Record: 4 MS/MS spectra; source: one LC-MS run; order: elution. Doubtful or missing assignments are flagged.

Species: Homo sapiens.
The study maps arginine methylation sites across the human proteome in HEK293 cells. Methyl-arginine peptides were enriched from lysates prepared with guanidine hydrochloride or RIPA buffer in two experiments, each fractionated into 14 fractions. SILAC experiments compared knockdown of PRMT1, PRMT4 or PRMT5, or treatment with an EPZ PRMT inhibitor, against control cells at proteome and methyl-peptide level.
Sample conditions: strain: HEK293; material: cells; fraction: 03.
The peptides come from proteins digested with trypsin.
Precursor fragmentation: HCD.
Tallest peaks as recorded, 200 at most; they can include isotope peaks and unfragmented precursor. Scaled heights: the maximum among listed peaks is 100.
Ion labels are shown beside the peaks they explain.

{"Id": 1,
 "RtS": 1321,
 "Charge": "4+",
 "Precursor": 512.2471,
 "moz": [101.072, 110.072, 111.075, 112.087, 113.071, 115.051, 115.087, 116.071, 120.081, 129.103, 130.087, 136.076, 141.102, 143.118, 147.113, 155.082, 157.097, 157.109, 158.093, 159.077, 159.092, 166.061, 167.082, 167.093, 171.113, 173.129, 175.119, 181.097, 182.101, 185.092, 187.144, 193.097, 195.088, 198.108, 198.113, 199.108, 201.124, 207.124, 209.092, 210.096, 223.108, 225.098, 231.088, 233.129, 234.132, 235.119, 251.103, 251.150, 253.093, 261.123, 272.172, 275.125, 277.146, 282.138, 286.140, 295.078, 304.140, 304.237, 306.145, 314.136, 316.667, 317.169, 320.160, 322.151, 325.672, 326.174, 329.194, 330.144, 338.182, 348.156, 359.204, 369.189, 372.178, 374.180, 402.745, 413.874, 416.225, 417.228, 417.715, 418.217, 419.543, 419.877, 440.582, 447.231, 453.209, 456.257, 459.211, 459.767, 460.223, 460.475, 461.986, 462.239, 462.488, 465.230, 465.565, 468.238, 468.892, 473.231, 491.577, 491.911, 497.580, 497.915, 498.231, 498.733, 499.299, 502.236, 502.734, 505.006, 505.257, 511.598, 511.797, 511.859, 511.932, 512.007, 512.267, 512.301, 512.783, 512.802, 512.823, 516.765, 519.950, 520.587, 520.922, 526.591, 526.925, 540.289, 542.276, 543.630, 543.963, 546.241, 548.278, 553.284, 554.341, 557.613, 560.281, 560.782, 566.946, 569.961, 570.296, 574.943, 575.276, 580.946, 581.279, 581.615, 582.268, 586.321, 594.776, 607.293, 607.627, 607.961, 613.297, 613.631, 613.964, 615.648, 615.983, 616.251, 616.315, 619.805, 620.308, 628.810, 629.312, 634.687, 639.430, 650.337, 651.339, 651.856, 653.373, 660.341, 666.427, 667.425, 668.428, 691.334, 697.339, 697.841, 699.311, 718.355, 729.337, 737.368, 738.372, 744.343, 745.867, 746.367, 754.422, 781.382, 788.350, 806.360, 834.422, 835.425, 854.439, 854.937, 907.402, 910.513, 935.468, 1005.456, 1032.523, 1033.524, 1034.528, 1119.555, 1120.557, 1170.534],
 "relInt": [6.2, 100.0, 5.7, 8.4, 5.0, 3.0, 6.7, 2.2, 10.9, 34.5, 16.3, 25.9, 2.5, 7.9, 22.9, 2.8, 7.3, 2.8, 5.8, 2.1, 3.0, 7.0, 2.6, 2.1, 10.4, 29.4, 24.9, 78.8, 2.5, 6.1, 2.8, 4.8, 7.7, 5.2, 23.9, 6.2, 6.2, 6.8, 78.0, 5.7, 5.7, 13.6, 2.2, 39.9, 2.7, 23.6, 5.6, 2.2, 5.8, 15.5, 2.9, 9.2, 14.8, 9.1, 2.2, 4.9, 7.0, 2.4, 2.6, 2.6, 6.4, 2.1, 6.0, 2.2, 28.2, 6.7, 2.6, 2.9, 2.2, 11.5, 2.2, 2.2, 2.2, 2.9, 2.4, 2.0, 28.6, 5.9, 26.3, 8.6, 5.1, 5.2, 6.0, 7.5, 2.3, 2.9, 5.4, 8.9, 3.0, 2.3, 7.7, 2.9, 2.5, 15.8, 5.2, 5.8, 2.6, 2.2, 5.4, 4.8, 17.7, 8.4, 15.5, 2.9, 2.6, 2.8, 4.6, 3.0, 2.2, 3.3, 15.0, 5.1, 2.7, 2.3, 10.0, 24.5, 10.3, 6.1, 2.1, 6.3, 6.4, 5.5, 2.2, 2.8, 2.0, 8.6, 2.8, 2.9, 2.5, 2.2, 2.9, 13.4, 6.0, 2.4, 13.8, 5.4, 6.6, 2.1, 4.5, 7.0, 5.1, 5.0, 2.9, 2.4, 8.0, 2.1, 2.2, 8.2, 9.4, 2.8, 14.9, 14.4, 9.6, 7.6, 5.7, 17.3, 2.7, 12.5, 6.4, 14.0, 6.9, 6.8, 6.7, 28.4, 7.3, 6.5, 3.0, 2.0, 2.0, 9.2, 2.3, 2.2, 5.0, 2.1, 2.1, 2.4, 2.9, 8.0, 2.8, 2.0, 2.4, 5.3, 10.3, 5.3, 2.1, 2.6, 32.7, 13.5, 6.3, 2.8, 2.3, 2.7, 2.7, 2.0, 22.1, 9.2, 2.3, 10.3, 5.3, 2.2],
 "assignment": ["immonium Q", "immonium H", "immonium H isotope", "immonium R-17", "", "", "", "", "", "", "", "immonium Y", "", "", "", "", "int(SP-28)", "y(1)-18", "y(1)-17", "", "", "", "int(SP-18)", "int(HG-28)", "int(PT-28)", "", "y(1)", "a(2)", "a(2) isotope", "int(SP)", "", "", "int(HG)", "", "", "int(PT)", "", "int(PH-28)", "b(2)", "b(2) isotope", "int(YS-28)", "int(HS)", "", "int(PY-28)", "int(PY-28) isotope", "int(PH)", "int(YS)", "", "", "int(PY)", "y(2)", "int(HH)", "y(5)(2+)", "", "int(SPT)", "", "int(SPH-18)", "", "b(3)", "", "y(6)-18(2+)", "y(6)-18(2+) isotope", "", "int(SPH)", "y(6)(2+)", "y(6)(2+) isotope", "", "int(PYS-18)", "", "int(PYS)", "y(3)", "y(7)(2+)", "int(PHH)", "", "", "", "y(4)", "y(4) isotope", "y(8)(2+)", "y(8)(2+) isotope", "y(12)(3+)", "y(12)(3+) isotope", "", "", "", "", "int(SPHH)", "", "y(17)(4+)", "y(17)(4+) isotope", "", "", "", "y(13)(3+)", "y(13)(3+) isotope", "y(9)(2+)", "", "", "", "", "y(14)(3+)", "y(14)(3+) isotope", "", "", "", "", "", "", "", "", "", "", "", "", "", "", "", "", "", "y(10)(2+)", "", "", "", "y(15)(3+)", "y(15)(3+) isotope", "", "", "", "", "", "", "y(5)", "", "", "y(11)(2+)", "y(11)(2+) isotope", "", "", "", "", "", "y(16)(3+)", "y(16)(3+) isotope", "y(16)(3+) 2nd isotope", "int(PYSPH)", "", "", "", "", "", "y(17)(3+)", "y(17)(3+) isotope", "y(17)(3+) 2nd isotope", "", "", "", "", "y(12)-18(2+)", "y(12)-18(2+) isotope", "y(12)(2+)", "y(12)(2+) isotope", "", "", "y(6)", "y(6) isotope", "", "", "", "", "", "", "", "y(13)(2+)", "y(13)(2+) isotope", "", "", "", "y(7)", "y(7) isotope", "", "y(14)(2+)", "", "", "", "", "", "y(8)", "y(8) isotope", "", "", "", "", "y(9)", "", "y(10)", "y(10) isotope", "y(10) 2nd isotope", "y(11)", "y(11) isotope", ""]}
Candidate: (-17.03)-QPPYSPHHSPTPSPHGSPR 0.99
Mods: cyclisation to pyroglutamate on the N-terminus
Molecular formula: C91H128N28O27
Precursor mass error: +4.4 ppm
Source protein: Nuclear factor of activated T-cells, cytoplasmic 1 (NFATC1, O95644)
Taxon: Homo sapiens

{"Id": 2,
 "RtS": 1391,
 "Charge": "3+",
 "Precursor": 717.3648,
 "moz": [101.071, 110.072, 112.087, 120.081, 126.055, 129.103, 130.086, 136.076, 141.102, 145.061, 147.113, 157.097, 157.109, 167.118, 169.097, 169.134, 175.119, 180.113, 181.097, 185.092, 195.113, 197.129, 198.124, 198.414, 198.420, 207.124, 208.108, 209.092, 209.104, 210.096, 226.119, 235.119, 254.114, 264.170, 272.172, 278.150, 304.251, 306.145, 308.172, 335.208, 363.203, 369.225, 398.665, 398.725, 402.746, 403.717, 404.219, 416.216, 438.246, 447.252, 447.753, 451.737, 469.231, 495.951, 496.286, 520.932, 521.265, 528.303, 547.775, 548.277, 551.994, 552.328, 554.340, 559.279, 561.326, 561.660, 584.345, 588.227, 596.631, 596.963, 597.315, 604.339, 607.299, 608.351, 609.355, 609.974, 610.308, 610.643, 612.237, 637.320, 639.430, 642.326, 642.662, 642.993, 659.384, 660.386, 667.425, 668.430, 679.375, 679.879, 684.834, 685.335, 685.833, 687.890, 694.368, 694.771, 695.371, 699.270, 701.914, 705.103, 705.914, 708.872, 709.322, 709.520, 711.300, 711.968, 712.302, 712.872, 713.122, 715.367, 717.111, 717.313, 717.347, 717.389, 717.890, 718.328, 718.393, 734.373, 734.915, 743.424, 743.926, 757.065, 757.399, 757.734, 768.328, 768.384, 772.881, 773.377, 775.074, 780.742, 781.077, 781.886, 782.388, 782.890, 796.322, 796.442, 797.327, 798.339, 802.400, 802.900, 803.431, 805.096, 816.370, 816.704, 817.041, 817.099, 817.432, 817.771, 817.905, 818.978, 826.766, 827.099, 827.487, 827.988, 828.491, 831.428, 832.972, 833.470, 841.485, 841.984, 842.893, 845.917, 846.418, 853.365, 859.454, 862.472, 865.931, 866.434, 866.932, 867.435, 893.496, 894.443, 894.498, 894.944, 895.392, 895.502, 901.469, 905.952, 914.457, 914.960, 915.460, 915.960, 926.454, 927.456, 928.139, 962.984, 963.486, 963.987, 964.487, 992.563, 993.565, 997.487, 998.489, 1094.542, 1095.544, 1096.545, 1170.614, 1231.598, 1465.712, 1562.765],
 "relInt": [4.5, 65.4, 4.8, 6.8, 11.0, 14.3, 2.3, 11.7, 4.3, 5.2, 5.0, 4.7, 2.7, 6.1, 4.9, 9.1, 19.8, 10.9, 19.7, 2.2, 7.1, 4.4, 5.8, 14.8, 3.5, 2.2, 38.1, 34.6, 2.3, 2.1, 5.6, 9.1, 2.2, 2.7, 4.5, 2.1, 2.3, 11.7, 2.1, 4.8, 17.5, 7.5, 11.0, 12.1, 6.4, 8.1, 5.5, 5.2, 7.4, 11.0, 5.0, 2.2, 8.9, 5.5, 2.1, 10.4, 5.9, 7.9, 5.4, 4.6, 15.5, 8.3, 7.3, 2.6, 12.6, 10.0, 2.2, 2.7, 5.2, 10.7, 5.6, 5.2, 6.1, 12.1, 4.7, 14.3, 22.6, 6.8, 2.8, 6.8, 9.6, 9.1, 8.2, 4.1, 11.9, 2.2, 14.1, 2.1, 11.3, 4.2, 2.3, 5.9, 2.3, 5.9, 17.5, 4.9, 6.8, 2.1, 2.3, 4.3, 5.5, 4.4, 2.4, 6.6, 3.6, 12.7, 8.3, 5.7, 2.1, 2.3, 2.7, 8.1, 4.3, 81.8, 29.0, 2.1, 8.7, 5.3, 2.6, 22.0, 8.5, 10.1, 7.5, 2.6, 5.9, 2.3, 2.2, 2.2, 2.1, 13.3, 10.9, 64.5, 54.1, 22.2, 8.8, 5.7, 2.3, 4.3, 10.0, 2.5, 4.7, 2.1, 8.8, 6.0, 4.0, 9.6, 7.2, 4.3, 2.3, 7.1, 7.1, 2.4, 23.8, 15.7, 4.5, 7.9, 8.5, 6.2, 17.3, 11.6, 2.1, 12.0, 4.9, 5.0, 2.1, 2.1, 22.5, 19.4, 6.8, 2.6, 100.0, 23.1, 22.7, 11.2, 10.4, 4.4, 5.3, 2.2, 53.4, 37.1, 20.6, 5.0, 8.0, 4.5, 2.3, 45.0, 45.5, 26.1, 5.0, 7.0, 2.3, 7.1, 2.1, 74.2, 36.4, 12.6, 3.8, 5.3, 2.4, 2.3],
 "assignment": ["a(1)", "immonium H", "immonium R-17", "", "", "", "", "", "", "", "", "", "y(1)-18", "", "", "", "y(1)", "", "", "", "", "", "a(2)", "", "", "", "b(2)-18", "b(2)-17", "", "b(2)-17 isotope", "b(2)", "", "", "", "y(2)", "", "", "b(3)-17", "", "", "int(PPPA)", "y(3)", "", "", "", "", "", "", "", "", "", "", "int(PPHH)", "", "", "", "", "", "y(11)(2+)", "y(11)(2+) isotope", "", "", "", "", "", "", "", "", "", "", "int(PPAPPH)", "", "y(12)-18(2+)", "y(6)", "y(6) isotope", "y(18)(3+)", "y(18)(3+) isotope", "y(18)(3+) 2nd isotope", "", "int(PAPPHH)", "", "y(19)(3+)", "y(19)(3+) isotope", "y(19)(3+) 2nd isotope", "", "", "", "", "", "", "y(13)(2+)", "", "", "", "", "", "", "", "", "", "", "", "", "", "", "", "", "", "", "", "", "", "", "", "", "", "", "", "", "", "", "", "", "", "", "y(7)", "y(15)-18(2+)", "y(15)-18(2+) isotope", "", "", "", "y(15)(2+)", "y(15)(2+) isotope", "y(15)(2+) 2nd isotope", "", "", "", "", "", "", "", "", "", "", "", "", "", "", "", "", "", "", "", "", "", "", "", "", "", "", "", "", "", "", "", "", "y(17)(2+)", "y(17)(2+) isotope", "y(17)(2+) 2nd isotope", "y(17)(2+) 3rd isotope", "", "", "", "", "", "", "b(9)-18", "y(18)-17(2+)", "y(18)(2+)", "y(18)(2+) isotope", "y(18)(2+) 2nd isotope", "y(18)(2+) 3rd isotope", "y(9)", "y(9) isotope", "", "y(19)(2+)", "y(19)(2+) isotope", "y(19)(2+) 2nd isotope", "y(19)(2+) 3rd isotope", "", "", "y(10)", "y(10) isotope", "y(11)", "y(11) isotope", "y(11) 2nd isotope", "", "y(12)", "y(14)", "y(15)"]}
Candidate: QPPPPAPPHHPAGTC(+57.02)PAAPPR 0.99
Mods: carbamidomethylation on C15
Molecular formula: C96H144N30O25S
Precursor mass error: +4.0 ppm
Source protein: DNA-binding protein inhibitor ID-4 (ID4, P47928)
Taxon: Homo sapiens

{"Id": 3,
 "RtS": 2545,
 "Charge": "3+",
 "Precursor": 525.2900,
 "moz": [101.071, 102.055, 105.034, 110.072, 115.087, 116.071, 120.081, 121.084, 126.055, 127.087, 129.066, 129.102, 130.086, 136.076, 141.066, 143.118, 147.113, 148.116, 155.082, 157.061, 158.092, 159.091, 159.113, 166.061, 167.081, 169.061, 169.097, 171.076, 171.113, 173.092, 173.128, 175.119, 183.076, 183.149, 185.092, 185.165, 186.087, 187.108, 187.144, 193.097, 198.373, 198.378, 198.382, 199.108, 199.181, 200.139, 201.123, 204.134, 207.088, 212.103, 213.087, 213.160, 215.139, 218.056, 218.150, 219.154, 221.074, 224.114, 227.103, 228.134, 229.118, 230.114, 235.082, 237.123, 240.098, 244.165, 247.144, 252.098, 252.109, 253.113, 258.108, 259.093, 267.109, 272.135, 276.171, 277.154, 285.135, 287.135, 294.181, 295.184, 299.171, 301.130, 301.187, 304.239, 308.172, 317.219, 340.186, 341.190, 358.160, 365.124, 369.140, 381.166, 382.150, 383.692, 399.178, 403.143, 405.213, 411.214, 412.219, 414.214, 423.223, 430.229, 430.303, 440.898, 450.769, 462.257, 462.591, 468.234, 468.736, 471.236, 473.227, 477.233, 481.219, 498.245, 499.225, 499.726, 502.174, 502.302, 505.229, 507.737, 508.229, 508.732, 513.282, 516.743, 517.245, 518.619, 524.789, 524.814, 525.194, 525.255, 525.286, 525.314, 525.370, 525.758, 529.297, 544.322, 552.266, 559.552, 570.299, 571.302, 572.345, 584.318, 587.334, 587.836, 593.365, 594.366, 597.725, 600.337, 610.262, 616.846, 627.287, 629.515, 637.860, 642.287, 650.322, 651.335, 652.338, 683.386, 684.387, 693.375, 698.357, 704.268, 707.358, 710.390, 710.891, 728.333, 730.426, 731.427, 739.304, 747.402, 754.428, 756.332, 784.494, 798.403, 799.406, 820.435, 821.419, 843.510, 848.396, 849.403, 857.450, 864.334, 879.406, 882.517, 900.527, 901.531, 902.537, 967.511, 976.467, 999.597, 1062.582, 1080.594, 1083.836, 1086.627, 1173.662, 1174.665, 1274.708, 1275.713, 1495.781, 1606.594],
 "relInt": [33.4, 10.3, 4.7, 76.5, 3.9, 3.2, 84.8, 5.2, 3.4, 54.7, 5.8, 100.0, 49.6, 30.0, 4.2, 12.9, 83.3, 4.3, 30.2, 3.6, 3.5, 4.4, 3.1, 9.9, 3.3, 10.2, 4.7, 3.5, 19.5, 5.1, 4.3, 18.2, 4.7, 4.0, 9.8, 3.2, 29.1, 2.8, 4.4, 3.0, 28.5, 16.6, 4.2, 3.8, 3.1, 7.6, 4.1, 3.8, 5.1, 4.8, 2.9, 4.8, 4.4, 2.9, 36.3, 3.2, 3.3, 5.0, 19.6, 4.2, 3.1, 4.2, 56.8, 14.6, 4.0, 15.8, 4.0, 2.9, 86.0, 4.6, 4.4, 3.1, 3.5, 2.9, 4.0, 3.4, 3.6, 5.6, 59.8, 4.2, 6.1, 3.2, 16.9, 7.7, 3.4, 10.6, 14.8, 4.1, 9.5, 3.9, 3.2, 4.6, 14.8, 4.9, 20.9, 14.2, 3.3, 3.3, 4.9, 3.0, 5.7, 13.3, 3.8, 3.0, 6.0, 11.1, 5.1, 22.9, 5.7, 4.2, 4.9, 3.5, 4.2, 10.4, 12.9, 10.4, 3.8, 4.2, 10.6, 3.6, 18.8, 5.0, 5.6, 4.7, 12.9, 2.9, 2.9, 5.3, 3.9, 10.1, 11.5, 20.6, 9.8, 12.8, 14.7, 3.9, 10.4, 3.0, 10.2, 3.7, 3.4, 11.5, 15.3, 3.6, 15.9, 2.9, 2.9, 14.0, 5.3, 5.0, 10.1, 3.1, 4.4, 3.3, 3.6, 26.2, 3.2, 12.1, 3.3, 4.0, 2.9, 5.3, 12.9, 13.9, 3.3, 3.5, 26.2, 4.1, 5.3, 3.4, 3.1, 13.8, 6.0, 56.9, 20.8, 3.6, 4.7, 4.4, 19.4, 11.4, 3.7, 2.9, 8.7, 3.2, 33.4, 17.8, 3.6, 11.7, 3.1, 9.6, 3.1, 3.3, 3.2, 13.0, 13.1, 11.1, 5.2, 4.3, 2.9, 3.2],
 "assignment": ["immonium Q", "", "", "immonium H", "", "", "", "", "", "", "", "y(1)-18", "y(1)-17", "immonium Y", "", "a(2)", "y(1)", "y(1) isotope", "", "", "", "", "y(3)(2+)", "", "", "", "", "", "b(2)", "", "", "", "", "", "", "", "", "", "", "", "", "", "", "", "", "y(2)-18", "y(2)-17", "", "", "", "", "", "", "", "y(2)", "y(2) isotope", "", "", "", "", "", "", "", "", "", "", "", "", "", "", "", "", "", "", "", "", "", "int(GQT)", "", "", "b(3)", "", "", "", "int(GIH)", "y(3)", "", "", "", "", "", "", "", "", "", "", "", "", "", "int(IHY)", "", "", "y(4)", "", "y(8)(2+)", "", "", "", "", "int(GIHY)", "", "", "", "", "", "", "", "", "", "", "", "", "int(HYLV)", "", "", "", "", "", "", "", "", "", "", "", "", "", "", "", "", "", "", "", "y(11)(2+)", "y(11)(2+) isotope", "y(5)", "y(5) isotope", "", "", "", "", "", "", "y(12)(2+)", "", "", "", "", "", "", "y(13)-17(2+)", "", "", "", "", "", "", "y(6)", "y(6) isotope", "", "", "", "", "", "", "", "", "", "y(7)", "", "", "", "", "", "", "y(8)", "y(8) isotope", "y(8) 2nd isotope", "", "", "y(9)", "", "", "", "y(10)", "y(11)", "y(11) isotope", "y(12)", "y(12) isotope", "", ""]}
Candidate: IGQTSSVGIHYLVAK isolated at M+1 0.65; else IGQ(+0.98)TSSVGIHYLVAK 0.25
A deamidated peptide is hard to tell from a heavier isotope of the unmodified one.
Source protein: SWI/SNF-related matrix-associated actin-dependent regulator of chromatin subfamily A-like protein 1 (SMARCAL1, Q9NZC9)
Taxon: Homo sapiens

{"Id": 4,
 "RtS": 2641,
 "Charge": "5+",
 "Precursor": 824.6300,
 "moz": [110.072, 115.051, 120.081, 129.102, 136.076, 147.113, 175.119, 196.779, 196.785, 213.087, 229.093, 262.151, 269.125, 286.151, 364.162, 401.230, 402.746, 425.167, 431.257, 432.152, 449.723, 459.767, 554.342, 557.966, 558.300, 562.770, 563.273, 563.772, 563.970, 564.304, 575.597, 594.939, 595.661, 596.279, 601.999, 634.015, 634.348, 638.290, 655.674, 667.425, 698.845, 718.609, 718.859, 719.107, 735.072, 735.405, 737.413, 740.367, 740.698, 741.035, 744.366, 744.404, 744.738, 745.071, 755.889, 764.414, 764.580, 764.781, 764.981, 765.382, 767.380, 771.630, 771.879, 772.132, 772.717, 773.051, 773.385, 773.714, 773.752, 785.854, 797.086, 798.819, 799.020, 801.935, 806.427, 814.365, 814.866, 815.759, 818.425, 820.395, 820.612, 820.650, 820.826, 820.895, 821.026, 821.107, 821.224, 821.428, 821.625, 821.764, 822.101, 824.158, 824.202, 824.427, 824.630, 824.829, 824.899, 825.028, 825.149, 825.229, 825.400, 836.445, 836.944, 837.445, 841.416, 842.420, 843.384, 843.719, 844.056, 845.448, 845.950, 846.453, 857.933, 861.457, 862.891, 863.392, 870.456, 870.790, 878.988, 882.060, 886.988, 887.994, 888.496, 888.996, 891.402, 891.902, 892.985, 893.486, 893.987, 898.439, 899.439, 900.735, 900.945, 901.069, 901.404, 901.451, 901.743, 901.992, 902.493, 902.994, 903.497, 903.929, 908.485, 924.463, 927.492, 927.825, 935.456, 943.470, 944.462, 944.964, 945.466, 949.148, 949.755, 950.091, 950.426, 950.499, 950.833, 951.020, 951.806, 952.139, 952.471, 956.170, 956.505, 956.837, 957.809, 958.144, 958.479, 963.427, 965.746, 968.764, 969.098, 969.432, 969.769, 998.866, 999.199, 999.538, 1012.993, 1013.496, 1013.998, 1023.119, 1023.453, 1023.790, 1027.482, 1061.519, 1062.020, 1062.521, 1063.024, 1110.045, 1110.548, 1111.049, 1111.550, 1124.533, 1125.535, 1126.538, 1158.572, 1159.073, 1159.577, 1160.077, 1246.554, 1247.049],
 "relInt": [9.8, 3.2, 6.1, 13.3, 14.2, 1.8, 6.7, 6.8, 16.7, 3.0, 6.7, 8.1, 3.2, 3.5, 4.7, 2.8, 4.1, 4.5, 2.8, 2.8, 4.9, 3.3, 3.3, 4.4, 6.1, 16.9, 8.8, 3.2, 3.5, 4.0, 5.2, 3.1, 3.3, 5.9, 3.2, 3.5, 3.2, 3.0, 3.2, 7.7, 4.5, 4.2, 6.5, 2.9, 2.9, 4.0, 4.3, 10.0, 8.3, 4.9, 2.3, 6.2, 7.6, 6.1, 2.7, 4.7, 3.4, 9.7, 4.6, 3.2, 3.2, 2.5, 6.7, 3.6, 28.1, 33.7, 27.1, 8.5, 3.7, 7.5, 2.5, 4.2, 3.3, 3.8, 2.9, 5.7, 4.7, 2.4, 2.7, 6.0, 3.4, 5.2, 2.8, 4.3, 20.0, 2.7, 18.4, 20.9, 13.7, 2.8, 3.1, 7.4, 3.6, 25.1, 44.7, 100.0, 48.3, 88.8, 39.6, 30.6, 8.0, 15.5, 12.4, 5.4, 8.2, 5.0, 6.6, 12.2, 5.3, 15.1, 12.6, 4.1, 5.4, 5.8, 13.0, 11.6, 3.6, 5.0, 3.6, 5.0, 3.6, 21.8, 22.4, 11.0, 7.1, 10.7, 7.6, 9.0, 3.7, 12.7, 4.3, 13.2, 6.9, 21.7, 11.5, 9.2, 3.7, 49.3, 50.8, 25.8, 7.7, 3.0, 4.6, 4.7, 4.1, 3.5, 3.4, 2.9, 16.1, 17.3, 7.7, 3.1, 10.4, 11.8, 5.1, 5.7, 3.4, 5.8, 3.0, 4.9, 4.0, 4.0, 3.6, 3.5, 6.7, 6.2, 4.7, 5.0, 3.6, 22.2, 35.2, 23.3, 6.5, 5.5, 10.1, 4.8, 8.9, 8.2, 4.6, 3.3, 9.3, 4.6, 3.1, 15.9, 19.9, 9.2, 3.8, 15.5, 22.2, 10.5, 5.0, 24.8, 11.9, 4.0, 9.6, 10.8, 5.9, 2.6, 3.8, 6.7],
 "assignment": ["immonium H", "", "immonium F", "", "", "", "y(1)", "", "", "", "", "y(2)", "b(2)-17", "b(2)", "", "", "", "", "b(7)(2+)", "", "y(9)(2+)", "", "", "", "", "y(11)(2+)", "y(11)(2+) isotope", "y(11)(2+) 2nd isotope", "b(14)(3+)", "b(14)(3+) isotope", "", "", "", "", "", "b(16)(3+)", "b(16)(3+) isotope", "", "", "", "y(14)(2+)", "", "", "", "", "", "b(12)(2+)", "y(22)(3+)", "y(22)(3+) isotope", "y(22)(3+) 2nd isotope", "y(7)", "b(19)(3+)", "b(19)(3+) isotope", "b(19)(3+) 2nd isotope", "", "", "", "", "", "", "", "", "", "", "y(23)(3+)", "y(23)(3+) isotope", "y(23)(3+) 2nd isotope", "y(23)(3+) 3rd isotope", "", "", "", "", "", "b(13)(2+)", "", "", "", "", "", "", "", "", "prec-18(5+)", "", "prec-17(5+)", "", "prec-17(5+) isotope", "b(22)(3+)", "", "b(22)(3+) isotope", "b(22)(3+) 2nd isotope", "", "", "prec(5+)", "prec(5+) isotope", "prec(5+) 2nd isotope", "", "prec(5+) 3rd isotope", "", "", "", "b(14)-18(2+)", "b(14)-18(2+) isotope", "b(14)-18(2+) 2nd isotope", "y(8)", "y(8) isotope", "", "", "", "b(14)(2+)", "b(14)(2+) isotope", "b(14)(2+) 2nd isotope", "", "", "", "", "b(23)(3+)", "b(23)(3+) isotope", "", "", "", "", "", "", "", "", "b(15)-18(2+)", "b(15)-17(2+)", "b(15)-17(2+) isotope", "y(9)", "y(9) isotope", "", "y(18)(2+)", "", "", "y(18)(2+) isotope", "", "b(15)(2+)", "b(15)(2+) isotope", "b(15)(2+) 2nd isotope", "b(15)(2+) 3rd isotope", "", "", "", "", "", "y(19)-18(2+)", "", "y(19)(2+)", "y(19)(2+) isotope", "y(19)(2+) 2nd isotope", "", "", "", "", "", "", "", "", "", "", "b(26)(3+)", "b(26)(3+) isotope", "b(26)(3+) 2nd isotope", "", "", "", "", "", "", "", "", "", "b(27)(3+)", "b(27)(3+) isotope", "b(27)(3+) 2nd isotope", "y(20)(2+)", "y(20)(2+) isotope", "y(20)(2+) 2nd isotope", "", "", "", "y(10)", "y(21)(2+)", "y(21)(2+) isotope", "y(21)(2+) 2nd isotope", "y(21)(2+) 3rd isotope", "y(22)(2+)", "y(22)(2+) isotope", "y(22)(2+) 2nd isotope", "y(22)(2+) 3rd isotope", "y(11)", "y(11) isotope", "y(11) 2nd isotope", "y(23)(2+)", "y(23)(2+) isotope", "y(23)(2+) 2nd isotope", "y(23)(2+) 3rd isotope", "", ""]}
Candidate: ERPPRKPELLQEESLPPPHSSGFLGSKPEGPGPQAESR isolated at M+1 0.90
Mods: none
Molecular formula: C180H285N53O58
Source protein: Protein PRRC2A (PRRC2A, P48634)
Taxon: Homo sapiens